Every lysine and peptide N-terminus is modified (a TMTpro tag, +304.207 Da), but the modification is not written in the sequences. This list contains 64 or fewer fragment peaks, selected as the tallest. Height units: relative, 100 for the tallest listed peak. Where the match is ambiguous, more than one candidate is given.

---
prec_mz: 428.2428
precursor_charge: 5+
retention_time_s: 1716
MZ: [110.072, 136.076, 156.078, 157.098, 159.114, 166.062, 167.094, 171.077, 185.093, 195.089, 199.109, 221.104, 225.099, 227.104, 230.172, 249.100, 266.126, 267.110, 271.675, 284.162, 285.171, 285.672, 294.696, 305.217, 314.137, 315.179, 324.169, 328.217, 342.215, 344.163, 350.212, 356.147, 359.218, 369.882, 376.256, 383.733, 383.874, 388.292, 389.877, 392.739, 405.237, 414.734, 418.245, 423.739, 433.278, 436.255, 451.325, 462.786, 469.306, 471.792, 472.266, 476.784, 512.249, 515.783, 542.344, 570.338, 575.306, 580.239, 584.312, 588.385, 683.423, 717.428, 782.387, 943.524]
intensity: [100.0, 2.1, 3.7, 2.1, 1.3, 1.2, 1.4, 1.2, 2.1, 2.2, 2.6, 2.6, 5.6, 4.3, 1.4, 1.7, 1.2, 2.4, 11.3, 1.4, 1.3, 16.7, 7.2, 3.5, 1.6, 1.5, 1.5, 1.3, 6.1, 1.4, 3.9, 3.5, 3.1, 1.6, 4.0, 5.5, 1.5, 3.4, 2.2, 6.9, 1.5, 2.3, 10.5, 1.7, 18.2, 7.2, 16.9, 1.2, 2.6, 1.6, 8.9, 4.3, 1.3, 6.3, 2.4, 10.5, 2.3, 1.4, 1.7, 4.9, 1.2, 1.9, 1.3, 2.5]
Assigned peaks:
451.325,y1 +K
588.385,y2 +H
294.696,y2^2+
717.428,y3 +E
359.218,y3^2+
423.739,y4^2+ +E
943.524,y5 +P
472.266,y5^2+
315.179,y5^3+
515.783,y6^2+ +S
584.312,y7^2+ +H
389.877,y7^3+
376.256,b1 +A
433.278,b2 +G
570.338,b3 +H
285.672,b3^2+
683.423,b4 +L
342.215,b4^2+
392.739,b5^2+ +T
436.255,b6^2+ +S
369.882,b8^3+ +VH
350.212,y3-18^2+
414.734,y4-18^2+
575.306,y7-18^2+
383.733,b5-18^2+
476.784,b7-18^2+
542.344,a3
157.098,SP-28 internal
167.094,GH-28 internal
185.093,SP internal
195.089,GH internal
199.109,PE-28 internal
225.099,HS internal
227.104,PE internal
249.100,EH-18 internal
267.110,EH internal
314.137,SPE internal
324.169,SVH internal
356.147,PEE internal
110.072,imm. H
305.217,tag ion
Call: AGHLTSVHSPEEHK
Confidence in the match: secure
Other possibilities: -
Modifications: only the fixed ones
Protein match: Neurocan core protein (Ncan, P55066)
Protein positions: 1072-1085
Organism: Mus musculus
Observed mass: 2136.178 Da
Residues whose order the peaks leave open: none

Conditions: The material is from Mus musculus. Sample details: material: whole brain. Protease for the digest: trypsin. Spectra from Q Exactive HF-X, fragmentation method HCD.